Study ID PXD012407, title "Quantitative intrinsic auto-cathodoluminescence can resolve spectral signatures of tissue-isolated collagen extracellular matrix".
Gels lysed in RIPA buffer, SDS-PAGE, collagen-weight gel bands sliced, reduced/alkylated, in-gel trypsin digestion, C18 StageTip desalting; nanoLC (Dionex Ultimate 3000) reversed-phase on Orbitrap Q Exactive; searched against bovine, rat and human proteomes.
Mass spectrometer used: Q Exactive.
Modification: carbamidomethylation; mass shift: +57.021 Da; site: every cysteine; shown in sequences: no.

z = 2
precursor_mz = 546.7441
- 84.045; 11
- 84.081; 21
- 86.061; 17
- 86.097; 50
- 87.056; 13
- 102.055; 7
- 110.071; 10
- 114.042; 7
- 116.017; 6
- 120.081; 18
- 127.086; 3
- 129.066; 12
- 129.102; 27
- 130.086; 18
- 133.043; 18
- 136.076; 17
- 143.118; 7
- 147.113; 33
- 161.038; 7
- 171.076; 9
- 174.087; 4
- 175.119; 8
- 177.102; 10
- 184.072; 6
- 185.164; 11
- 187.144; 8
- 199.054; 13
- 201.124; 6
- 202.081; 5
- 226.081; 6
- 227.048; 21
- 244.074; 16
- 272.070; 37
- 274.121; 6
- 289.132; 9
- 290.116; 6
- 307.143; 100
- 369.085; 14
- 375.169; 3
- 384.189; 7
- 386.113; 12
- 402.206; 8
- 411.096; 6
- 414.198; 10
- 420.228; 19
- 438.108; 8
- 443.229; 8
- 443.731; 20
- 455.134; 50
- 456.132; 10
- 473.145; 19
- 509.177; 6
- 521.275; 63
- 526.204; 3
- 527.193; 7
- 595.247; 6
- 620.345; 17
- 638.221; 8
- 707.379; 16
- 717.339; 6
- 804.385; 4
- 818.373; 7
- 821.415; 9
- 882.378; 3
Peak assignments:
147.113	y1
307.143	y2
420.228	y3
521.275	y4
620.345	y5
707.379	y6
821.415	y7
272.070	b2
386.113	b3
473.145	b4
129.102	y1-H2O
130.086	y1-NH3
289.132	y2-H2O
290.116	y2-NH3
804.385	y7-NH3
402.206	y7-H2O++
369.085	b3-NH3
455.134	b4-H2O
116.017	a1
244.074	a2
174.087	int. NS-CO
184.072	int. NS-H2O
201.124	int. VT
202.081	int. NS
274.121	int. IC
375.169	int. TIC
84.045	imm Q-NH3
84.081	imm K-NH3
86.097	imm L/I
87.056	imm N
133.043	imm C(cam)
456.132	b4-H2O isotope
First choice: (-nh3)-CQNSVTICK - 99%
Monoisotopic mass: 1091.4740 Da
Explained intensity: 68%
Cleavages seen: 7 of 8
Neutral mass: 1091.474 Da